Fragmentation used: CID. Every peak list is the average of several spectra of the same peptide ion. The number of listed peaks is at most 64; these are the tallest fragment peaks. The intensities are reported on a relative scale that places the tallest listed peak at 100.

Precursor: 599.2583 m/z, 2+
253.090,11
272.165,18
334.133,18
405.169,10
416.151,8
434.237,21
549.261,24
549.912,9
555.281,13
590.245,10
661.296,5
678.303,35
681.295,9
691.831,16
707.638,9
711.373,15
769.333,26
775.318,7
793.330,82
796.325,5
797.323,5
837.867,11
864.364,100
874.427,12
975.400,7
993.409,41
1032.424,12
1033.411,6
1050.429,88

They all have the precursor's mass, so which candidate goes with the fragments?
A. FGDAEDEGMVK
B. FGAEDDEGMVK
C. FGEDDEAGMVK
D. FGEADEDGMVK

D

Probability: 99%
Fragment annotation: y8 (864.364) | y10 (1050.429) | y7 (793.330) | y9 (993.409) | y6 (678.303) | y5 (549.261) | y4 (434.237) | b3 (334.133) | y10-H2O (1032.424) | parent-H2O 2+ (590.245) | b4 (405.169) | y9-H2O (975.400) | y7-H2O (775.318) | y10-H2O 13C (1033.411)